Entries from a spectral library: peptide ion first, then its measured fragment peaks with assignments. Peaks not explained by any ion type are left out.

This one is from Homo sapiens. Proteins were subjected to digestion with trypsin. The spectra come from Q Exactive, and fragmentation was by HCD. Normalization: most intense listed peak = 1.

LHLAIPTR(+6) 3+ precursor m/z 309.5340
(110.072,0.143) <H immonium>;
(164.112,0.062) <y(1)-17>;
(171.113,0.030) <int(PT-28)>;
(181.139,0.357) <y(1)>;
(190.124,0.340) <y(3)^2>;
(199.108,0.050) <int(PT)>;
(223.156,0.078) <a(2)>;
(251.151,0.600) <b(2)>;
(264.177,0.027) <y(2)-18>;
(265.161,0.062) <y(2)-17>;
(282.187,0.332) <y(2)>;
(322.188,0.068) <int(HLA)>;
(346.221,0.030) <b(3)-18>;
(361.229,0.154) <y(3)-18>;
(362.213,0.084) <y(3)-17>;
(364.234,0.605) <b(3)>;
(379.240,1.000) <y(3)>;
(407.278,0.028) <a(4)>;
(435.272,0.354) <b(4)>
Probability correct: 99%

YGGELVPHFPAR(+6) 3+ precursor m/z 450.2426
(102.056,0.029) <E immonium>;
(110.072,0.038) <H immonium>;
(115.051,0.053) <int(GG)>;
(120.081,0.027) <F immonium>;
(136.076,1.000) <Y immonium>;
(159.077,0.014) <int(GE-28)>;
(181.139,0.047) <y(1)>;
(187.072,0.052) <int(GE)>;
(193.098,0.056) <a(2)>;
(207.125,0.026) <int(PH-28)>;
(221.093,0.066) <b(2)>;
(235.120,0.141) <int(PH)>;
(243.135,0.038) <int(EL)>;
(244.093,0.192) <int(GGE)>;
(278.114,0.017) <b(3)>;
(285.135,0.015) <int(HF)>;
(300.156,0.079) <int(GEL)>;
(317.182,0.108) <y(5)^2>;
(332.203,0.020) <y(3)-17>;
(349.230,0.111) <y(3)>;
(357.177,0.116) <int(GGEL)>;
(365.709,0.228) <y(6)^2>;
(382.188,0.029) <int(PHF)>;
(407.157,0.011) <b(4)>;
(415.243,0.013) <y(7)^2>;
(479.274,0.017) <y(4)-17>;
(496.299,0.141) <y(4)>;
(593.330,0.020) <y(11)^2>;
(633.357,0.059) <y(5)>;
(713.385,0.018) <y(6)-17>;
(730.411,0.623) <y(6)>;
(829.480,0.050) <y(7)>;
(942.563,0.017) <y(8)>
Probability correct: 99%